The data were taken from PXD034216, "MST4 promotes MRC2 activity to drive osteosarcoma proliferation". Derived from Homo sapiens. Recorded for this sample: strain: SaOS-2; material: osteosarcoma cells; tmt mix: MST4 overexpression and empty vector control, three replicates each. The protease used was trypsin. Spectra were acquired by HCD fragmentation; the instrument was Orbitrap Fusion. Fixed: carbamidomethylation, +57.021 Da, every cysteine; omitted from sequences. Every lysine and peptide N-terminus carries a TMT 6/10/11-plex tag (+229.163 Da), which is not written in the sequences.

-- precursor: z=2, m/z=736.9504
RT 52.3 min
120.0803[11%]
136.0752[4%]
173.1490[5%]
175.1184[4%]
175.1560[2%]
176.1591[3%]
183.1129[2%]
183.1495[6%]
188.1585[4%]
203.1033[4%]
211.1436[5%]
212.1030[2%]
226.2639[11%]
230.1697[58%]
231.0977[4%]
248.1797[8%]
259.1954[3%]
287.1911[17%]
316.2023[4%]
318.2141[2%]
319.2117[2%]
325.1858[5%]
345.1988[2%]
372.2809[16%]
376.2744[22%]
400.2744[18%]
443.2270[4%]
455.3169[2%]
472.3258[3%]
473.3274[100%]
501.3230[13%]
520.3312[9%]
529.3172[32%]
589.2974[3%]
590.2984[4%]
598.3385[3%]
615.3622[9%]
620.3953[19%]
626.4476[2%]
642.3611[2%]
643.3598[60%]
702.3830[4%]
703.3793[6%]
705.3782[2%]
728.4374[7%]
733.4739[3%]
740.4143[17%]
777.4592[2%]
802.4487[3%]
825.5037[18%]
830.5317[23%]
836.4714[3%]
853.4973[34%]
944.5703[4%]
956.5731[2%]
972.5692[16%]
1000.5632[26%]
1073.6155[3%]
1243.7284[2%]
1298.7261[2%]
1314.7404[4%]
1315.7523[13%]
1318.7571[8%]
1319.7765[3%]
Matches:
1) GLENPLFPK, highly likely, 90%
Theoretical neutral mass: 1471.8804 Da
Mass error: +3.9 ppm
Intensity explained: 79%
Bond coverage: 8 of 8
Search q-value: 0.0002
Observed mass: 1471.886 Da
Explained peaks: 120.0803 [imm F], 183.1495 [int. PL-CO], 211.1436 [int. PL], 212.1030 [int. NP], 230.1697 [tag ion], 259.1954 [a1], 287.1911 [b1], 325.1858 [int. NPL], 372.2809 [a2], 376.2744 [y1], 400.2744 [b2], 455.3169 [y2-H2O], 473.3274 [y2], 501.3230 [a3], 529.3172 [b3], 615.3622 [a4], 620.3953 [y3], 643.3598 [b4], 728.4374 [precursor-NH3++], 733.4739 [y4], 740.4143 [b5], 825.5037 [a6], 830.5317 [y5], 836.4714 [b6-NH3], 853.4973 [b6], 944.5703 [y6], 972.5692 [a7], 1000.5632 [b7], 1073.6155 [y7]